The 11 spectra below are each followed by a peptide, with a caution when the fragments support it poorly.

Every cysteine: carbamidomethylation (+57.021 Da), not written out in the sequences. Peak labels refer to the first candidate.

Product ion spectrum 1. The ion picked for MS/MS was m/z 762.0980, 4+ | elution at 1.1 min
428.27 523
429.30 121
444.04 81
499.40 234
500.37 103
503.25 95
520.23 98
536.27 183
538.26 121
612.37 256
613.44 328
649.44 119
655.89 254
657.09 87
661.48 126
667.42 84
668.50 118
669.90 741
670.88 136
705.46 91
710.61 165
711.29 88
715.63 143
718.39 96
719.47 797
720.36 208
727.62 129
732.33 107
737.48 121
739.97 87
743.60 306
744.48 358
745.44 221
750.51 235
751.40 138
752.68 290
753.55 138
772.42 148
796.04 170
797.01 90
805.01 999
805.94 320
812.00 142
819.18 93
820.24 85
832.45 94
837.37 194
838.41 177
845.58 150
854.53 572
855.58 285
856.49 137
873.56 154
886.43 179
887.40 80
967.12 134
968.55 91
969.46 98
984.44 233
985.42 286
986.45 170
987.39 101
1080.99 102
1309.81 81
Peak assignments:
- 428.27: y4
- 429.30: y4 13C
- 499.40: y5
- 500.37: y5 13C
- 612.37: y6
- 613.44: b11++
- 668.50: y12++
- 669.90: b12++
- 719.47: b13++
- 772.42: y7
- 805.01: y15++
- 854.53: y16++
- 886.43: y8
- 887.40: y8 13C
- 968.55: y18++
- 969.46: y9-H2O
- 1309.81: b24++
Sequence: GANFDKYEGQDIVSN(+0.98)ASCTTNCLAPLAK
Assignment confidence: 75%
Also possible: GANFDKYEGQDIVSNASCTTN(+0.98)CLAPLAK (5%)

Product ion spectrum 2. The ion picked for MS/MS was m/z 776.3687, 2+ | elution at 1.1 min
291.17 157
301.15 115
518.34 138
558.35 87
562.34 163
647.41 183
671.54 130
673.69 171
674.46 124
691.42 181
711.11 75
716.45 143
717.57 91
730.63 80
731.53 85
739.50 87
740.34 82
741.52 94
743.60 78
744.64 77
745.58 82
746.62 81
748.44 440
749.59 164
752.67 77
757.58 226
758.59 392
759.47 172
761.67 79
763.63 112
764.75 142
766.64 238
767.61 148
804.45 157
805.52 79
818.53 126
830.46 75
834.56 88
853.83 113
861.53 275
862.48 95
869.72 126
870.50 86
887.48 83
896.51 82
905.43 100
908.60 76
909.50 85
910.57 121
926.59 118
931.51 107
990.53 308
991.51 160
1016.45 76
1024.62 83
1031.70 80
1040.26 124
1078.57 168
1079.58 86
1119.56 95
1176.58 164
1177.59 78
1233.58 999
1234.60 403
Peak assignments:
- 291.17: a2
- 301.15: b2-H2O
- 518.34: y4
- 562.34: b5
- 647.41: y5
- 691.42: b6
- 748.44: y6
- 749.59: y6 13C
- 804.45: b7
- 805.52: b7 13C
- 861.53: y7
- 862.48: y7 13C
- 887.48: b8-H2O
- 905.43: b8
- 990.53: y8
- 991.51: y8 13C
- 1016.45: b9-H2O
- 1119.56: y9
- 1176.58: y10
- 1177.59: y10 13C
- 1233.58: y11
- 1234.60: y11 13C
Sequence: (+42.01)-YLGGEELTEEEIK
Assignment confidence: 85%

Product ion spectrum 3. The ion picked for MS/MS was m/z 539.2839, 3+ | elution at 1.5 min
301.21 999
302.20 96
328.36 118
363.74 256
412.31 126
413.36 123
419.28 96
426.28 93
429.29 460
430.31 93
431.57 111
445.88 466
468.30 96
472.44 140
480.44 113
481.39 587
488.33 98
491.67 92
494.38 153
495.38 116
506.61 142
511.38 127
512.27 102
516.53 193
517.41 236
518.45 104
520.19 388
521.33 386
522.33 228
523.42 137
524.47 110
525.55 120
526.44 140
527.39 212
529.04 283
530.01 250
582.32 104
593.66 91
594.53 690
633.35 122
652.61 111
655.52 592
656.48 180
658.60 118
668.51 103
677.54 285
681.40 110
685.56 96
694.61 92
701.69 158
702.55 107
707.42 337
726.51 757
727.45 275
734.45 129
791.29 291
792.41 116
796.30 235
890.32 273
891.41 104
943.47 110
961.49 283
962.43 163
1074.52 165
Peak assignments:
- 301.21: y3
- 328.36: y6++
- 363.74: y7++
- 429.29: y4
- 430.31: y4 13C
- 445.88: b7++
- 472.44: b8-H2O++
- 481.39: b8++
- 506.61: y9++
- 594.53: b10++
- 652.61: y11++
- 655.52: y6
- 656.48: y6 13C
- 658.60: b11++
- 726.51: y7
- 727.45: y7 13C
- 791.29: b6
- 792.41: b6 13C
- 943.47: b8-H2O
- 961.49: b8
- 962.43: b8 13C
- 1074.52: b9
Sequence: (+42.01)-GNVEYWVALIQPGK
Assignment confidence: 55%

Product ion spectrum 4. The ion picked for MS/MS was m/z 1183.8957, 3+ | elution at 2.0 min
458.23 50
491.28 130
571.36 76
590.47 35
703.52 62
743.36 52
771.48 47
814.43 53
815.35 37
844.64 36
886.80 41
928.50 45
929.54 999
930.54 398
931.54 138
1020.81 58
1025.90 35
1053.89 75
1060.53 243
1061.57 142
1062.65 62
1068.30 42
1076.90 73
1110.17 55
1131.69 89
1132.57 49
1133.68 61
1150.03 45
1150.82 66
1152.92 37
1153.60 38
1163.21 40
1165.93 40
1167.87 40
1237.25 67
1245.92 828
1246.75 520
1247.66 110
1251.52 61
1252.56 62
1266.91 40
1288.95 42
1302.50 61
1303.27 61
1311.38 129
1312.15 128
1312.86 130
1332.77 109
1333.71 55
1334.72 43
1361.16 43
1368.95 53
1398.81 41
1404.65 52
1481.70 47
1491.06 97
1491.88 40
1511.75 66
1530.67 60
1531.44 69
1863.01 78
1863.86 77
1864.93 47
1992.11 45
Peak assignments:
- 458.23: b3
- 491.28: y5
- 571.36: b4
- 590.47: y6
- 703.52: y7
- 743.36: b6
- 814.43: b7
- 844.64: y18++
- 928.50: b8
- 929.54: y9
- 930.54: y9 13C
- 1060.53: y10
- 1061.57: y10 13C
- 1076.90: y22++
- 1131.69: y11
- 1132.57: y11 13C
- 1245.92: b24++
- 1311.38: b25++
- 1332.77: y13
- 1333.71: y13 13C
- 1368.95: y27++
- 1398.81: b12
- 1511.75: b13
- 1863.01: b16
- 1863.86: b16 13C
Sequence: CWQ(-17.03)LGDANPILFIHDVGAGGLSNAMPELVSDGGR
Assignment confidence: 60%
Also possible: CWQLGDAN(-17.03)PILFIHDVGAGGLSNAMPELVSDGGR (5%)

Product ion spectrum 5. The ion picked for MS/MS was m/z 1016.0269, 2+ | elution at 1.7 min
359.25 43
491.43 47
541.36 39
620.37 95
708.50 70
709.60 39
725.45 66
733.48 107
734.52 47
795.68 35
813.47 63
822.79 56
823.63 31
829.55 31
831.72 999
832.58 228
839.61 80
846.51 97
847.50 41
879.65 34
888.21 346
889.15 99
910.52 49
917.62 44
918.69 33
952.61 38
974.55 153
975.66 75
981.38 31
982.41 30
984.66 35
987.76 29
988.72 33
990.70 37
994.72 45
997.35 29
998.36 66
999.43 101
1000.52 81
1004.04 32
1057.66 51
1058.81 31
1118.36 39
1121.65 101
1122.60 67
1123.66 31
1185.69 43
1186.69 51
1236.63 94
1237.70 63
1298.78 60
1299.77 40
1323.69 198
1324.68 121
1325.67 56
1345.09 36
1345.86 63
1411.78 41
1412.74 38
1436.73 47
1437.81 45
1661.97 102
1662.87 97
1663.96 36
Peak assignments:
- 491.43: y4
- 620.37: y5
- 708.50: b6
- 709.60: b6 13C
- 733.48: y6
- 734.52: y6 13C
- 829.55: y7-NH3
- 831.72: y15++
- 846.51: y7
- 847.50: y7 13C
- 888.21: y16++
- 910.52: b8
- 917.62: y8
- 918.69: y8 13C
- 974.55: y9
- 975.66: y9 13C
- 1057.66: b9
- 1058.81: b9 13C
- 1121.65: y10
- 1122.60: y10 13C
- 1185.69: b11
- 1236.63: y11
- 1237.70: y11 13C
- 1298.78: b12
- 1299.77: b12 13C
- 1323.69: y12
- 1324.68: y12 13C
- 1411.78: b13
- 1412.74: b13 13C
- 1436.73: y13
- 1437.81: y13 13C
- 1661.97: y15
- 1662.87: y15 13C
Sequence: LE(+14.02)LPQLSDFGALLEEQSK
Assignment confidence: 85%

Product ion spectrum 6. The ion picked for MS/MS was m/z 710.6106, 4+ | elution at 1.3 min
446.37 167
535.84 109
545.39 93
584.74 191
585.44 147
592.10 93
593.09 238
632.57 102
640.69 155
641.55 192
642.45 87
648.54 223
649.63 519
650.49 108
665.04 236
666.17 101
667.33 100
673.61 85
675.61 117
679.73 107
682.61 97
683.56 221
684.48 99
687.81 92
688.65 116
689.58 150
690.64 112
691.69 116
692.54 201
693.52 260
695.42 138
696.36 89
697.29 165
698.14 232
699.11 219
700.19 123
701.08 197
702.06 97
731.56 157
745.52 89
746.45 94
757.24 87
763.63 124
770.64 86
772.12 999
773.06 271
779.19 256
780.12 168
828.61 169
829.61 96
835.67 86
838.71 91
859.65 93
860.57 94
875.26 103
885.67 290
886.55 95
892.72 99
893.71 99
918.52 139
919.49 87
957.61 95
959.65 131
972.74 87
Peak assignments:
- 446.37: y4
- 545.39: y5
- 632.57: y6
- 649.63: b11++
- 665.04: y13++
- 689.58: y7
- 746.45: y8
- 772.12: y15++
- 828.61: y16++ or b7
- 885.67: y17++
- 918.52: y10
- 919.49: y10 13C
- 957.61: b8
Sequence: M(+15.99)LNKPVEELNIITCHLGN(+0.98)GGSVSAIR
Assignment confidence: 80%
Also possible: MLNKP(+15.99)VEELNIITCHLGN(+0.98)GGSVSAIR (15%)

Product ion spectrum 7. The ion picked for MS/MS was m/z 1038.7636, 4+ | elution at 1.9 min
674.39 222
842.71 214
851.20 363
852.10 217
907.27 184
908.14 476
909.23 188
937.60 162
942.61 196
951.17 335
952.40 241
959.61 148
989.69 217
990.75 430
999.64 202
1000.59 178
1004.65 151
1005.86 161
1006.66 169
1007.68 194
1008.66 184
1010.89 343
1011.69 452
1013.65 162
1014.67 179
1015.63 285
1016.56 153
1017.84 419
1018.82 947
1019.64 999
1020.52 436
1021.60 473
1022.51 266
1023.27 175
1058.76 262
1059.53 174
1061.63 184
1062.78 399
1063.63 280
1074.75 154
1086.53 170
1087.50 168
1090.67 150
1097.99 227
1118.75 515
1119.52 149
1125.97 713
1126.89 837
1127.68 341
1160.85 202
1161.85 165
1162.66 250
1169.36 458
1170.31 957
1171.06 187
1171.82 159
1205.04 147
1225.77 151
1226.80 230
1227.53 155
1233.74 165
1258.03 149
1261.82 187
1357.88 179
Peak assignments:
- 951.17: b19++
- 990.75: y27+++ or y16++
- 999.64: b10
- 1058.76: b22++
- 1062.78: y18++
- 1086.53: b11
- 1097.99: y19++
- 1126.89: y20++
- 1160.85: b24++
- 1170.31: y21++
- 1226.80: y22++
Sequence: LAVVSTANQDSPLM(+15.99)GEAISGASGFPILGLDVW(+15.99)EHAYYLK
Assignment confidence: 15%
Also possible: LAVVSTANQDSPLM(+15.99)GEAISGASGFPILGLDVWEH(+15.99)AYYLK (10%); LAVVSTANQDSPLM(+15.99)GEAISGASGFP(+15.99)ILGLDVWEHAYYLK (5%)

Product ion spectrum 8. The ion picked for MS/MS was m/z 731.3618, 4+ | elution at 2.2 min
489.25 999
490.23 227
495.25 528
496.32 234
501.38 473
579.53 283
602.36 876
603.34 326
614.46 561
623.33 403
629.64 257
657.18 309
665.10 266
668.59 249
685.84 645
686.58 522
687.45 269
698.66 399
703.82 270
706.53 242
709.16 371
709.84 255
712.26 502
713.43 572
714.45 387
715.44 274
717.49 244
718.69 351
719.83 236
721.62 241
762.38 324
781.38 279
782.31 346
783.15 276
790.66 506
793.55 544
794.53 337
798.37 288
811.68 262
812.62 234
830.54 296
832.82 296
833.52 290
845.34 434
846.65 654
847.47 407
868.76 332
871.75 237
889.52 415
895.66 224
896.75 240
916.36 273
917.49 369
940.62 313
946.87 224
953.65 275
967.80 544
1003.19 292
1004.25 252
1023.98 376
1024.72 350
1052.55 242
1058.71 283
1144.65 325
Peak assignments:
- 489.25: y4
- 490.23: y4 13C
- 602.36: y5
- 603.34: y5 13C
- 782.31: y14++
- 830.54: y7
- 832.82: y15++
- 845.34: b8
- 846.65: b16++
- 889.52: y16++
- 916.36: b9
- 917.49: y8
- 953.65: b18++
- 1003.19: b19++
- 1144.65: b11
Sequence: VLDDTMAVADILTSM(+15.99)VVDVSDLLDQAR as its M+1 isotope
Assignment confidence: 90%

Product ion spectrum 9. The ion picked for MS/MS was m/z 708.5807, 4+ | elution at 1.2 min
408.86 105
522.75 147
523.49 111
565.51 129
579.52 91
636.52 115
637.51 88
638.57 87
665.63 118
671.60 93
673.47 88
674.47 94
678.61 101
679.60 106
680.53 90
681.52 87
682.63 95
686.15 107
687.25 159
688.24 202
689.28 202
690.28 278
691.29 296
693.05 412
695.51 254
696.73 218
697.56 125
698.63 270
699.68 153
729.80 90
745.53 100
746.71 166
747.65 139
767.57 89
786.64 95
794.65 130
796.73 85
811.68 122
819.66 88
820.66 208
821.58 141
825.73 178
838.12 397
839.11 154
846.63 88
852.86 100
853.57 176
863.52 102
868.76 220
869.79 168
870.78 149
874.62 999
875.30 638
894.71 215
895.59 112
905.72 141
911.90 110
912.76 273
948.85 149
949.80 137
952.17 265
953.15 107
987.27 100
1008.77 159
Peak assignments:
- 408.86: b7++
- 579.52: b10++
- 729.80: y12++
- 794.65: y13++
- 838.12: y14++
- 863.52: y7
- 874.62: y22+++
- 894.71: y15++
- 952.17: y16++
- 1008.77: y17++
Sequence: PLFSSHM(+15.99)IDLSEESLHENIEICSK
Assignment confidence: 80%
Also possible: P(+15.99)LFSSHMIDLSEESLHENIEICSK (10%); PLFSSH(+15.99)MIDLSEESLHENIEICSK (10%)

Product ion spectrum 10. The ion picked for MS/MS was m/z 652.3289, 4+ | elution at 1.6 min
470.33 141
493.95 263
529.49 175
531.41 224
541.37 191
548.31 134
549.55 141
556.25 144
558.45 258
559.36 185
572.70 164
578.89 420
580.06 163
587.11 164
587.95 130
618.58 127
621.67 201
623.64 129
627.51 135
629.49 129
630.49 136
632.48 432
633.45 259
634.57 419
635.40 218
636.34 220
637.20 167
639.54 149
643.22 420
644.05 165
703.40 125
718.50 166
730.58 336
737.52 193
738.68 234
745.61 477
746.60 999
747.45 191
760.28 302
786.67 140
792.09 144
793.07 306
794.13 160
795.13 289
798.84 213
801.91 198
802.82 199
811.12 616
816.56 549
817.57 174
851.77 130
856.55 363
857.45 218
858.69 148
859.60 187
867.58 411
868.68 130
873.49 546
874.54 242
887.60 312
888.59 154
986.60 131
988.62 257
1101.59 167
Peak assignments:
- 548.31: y5
- 556.25: b5
- 578.89: y16+++
- 634.57: b12-H2O++
- 643.22: b12++
- 703.40: b6 or y7-NH3
- 746.60: y14++
- 760.28: b7
- 811.12: y15++
- 867.58: y16++
- 873.49: b8
- 874.54: b8 13C
- 986.60: b9
Sequence: VINDNFGIIEGLM(+31.99)TTVHATTATQK
Assignment confidence: 40%

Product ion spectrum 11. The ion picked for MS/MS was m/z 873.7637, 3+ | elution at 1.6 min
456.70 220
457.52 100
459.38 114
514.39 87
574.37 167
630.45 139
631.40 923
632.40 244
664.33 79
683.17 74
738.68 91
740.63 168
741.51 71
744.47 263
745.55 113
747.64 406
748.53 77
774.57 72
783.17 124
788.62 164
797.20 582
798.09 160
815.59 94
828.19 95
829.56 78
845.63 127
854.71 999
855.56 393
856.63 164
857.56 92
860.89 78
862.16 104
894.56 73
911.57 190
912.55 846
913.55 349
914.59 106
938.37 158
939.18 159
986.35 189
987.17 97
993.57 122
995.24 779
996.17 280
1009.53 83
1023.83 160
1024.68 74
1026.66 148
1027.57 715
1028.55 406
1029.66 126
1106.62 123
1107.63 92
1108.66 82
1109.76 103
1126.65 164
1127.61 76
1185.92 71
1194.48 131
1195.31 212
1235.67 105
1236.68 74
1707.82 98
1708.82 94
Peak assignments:
- 459.38: y5
- 514.39: y11++
- 574.37: y6
- 631.40: y7
- 632.40: y7 13C
- 664.33: b6
- 683.17: b12++
- 744.47: y8
- 745.55: y8 13C
- 747.64: b13++
- 797.20: b14++
- 815.59: y9
- 845.63: b15-H2O++
- 854.71: b15++
- 912.55: y10
- 913.55: y10 13C
- 938.37: b17++
- 993.57: b9
- 995.24: b18++
- 1009.53: y11-H2O
- 1023.83: b19++
- 1027.57: y11
- 1028.55: y11 13C
- 1106.62: b10
- 1107.63: b10 13C
- 1109.76: b21++
- 1126.65: y12
- 1127.61: y12 13C
- 1194.48: b23++
- 1235.67: b11
- 1236.68: b11 13C
- 1707.82: b15
- 1708.82: b15 13C
Sequence: AHDINLTDLLEEEVDPALGN(+0.98)GGLGR
Assignment confidence: 95%

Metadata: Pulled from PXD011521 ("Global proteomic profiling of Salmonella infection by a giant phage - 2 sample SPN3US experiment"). Peptides were generated by digestion with trypsin. Analysis was carried out on LTQ Orbitrap Velos. MS2 resolution: low (0.5 m/z tolerance).